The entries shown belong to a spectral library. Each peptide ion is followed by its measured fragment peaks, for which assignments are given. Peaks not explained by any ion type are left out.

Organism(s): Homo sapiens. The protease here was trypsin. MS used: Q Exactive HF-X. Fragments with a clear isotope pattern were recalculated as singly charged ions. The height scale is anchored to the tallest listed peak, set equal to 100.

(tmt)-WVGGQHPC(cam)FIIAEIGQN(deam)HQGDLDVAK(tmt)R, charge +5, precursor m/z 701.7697
101.071 12 <imm(Q)>
102.055 17 <imm(E)>
110.071 100 <imm(H)>
120.081 28 <imm(F)>
157.134 10 <internal IA-CO>
175.119 34 <y1>
185.129 9 <internal IA>
230.096 12 <internal PC(cam)-CO>
230.171 89 <whole tag>
258.091 34 <internal PC(cam)>
405.160 30 <internal PC(cam)F>
416.250 13 <b1>
515.319 9 <b2>
518.244 17 <internal PC(cam)FI>
629.362 13 <b4>
729.427 15 <a5>
757.421 51 <b5>
866.485 25 <a6>
894.480 56 <b6>
930.595 35 <y6>
1102.645 39 <y8>
1123.569 13 <a8>
1151.564 27 <b8>
1213.682 21 <y9-NH3>
1230.703 49 <y9>
1270.638 31 <a9>
1298.633 56 <b9>
1367.762 99 <y10>
1383.722 25 <a10>
1411.717 75 <b10>
1464.773 9 <y11-H2O>
1482.789 38 <y11>
1524.801 36 <b11>
1595.840 35 <b12>
1667.870 24 <y13>
1724.883 21 <b13>
ID confidence: 0.98